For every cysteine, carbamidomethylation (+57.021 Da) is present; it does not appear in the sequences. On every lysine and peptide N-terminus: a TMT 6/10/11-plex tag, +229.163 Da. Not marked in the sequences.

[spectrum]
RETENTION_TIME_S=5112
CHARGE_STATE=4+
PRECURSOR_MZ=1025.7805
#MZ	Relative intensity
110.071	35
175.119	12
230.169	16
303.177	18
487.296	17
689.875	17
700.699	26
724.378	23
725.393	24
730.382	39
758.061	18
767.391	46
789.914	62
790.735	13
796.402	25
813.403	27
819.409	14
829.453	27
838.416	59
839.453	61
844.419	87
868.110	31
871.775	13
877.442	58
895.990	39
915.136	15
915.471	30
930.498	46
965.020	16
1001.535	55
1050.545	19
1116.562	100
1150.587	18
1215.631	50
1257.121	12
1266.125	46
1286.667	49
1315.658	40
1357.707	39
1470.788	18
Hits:
1. MKPEFESAAEVLHGDAESSGVLAAVDATVNEALAGR, probability 0.99
Mods: only the fixed ones | Calculated mass: 4099.0938 Da | Backbone bonds with an ion: 22 of 35 | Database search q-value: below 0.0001 | Precursor neutral mass: 4099.093 Da
Labelled peaks:
1116.562: y11
844.419: b20³⁺
789.914: b10²⁺
839.453: b11²⁺
877.442: b21³⁺
1001.535: y10
1215.631: y12
1286.667: y13
1266.125: b20²⁺
930.498: y9
767.391: b17³⁺
1315.658: b21²⁺
730.382: y7
1357.707: y14
895.990: b12²⁺
110.071: imm(H)
915.471: b22³⁺ 13C
829.453: y8
700.699: b15³⁺
796.402: b18³⁺
725.393: b9²⁺
724.378: b16³⁺
1050.545: b15²⁺
1470.788: y15
303.177: y3
1150.587: b17²⁺
487.296: y5
689.875: b8²⁺
230.169: whole tag
915.136: b22³⁺
175.119: y1
1257.121: b20-H2O²⁺

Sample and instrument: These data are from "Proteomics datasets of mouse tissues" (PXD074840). Organism: Mus musculus. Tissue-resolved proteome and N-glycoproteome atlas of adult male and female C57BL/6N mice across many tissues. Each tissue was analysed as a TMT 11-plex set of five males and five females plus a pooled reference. Experimental condition: strain: C57BL/6N; sex: male and female mixed in TMT set. Digestion: trypsin. Fragmentation: HCD; instrument: Orbitrap Exploris 240.